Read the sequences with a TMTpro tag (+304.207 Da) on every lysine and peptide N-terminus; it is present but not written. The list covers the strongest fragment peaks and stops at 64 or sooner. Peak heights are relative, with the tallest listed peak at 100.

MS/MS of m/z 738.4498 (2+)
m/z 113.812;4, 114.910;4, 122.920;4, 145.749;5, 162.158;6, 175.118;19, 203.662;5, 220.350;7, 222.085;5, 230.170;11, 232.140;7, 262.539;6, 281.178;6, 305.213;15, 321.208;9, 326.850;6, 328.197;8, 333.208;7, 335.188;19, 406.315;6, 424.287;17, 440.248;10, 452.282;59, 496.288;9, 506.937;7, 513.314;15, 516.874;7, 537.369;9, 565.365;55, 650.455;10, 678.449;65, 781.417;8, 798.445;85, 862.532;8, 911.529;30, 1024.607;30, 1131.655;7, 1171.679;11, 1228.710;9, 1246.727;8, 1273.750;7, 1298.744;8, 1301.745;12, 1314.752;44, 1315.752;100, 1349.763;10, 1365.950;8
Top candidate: FLLPSTPALGR (secure)
Modified residues: only the fixed ones; Formula: C63[13C]7H115N15[15N]2O17; Calculated mass: 1474.8832 Da; Intensity explained: 56%; Bond coverage: 7 of 10; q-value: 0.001; Protein: Choline transporter-like protein 4 (Slc44a4, Q91VA1); Protein positions: 167-177; Organism: Mus musculus
Labelled peaks:
175.118  y1
232.140  y2
305.213  tag ion
328.197  y3-NH3
424.287  a1
452.282  b1
496.288  y5-NH3
513.314  y5
537.369  a2
565.365  b2
650.455  a3
678.449  b3
781.417  y8-NH3
798.445  y8
862.532  b5
911.529  y9
1024.607  y10

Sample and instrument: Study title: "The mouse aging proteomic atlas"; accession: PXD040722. Derived from Mus musculus. Sample details: strain: C57BL/6J; genotype: wild type; mixed in run: ages 6, 15, 24 and 30 months. The sample was digested using trypsin. Mass spectrometer: Orbitrap Fusion Lumos.